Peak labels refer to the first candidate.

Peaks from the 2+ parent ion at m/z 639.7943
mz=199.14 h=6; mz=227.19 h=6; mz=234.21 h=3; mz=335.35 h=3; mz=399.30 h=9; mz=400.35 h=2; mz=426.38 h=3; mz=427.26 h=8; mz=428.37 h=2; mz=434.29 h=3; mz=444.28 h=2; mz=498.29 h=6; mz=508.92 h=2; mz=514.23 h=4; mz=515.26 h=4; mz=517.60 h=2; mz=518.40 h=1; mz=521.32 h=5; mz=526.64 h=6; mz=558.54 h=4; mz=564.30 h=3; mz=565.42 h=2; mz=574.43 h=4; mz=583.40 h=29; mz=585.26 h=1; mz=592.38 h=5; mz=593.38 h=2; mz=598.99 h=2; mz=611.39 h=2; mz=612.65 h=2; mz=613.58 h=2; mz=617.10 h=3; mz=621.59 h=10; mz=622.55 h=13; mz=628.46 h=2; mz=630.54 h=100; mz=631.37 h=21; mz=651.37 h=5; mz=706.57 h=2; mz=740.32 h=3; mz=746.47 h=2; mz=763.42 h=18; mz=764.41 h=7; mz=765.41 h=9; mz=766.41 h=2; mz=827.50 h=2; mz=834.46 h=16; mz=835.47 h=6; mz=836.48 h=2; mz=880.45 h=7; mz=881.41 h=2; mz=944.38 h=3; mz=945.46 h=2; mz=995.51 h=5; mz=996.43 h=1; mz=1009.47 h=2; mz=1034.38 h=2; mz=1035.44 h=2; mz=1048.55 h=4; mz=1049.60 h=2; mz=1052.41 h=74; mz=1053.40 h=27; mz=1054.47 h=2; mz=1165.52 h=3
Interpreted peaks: 335.35 y3 +STK, 564.30 y5 +ND, 651.37 y6 +S, 765.41 y7 +N, 880.45 y8 +D, 995.51 y9 +D, 498.29 y9(2+), 1052.41 y10 +G, 1165.52 y11 +L, 583.40 y11(2+), 227.19 b2 +IL, 399.30 b4 +GD, 514.23 b5 +D, 628.46 b6 +N, 944.38 b9 +SND, 1035.44 y10-NH3, 630.54 precursor-H2O(2+), 400.35 b4+i, 766.41 y7+i, 881.41 y8+i, 945.46 b9+i, 996.43 y9+i, 1053.40 y10+i
Candidate sequences:
1. ILGDDNSNDSTK, probability 99%
Modified residues: none; Monoisotopic mass: 1277.5735 Da; Explained intensity: 62%; Cleavages seen: 8 of 11; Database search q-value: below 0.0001; Precursor neutral mass: 1277.574 Da

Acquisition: The study's record names Bathymodiolus thermophilus and Bathymodiolus azoricus. Recorded for this sample: material: gill tissue. Enzyme: trypsin. Low-resolution MS/MS; allow 0.5 m/z on fragment masses.